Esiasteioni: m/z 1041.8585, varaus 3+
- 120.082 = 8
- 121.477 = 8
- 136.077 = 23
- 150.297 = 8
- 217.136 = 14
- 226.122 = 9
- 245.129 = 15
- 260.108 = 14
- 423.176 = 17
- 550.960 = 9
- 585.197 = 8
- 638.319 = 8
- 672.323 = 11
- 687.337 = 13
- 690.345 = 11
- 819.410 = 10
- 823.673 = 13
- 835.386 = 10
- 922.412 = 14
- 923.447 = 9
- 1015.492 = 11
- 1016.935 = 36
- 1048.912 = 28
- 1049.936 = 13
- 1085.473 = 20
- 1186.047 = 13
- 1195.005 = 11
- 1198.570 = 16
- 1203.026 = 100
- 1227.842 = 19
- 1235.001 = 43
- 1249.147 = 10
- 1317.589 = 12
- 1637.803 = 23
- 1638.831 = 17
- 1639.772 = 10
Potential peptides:
1. WPMAQKEFQQVLPGATILYSNGDTATEK (confidence 0.60)
Neutral mass: 3122.554 Da
Assigned peaks: Imm-F at 120.082 | Imm-Y at 136.077 | b11^2 at 687.337 | y16^2 at 819.410 | y8 at 835.386 | y9 at 922.412 | y10 at 1085.473 | y11 at 1198.570 | y16 at 1637.803

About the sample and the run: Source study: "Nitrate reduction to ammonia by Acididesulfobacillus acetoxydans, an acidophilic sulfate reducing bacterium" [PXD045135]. This sample is of Acididesulfobacillus acetoxydans origin. Conditions of this sample: strain: DSM 29876; material: cells; medium: anoxic basal medium with glycerol and yeast extract; time: mid-exponential phase; treatment: sulfate as electron acceptor (20 mM sulfate). Protein cleavage by trypsin. MS2 spectra: HCD, acquired on Orbitrap Exploris 480.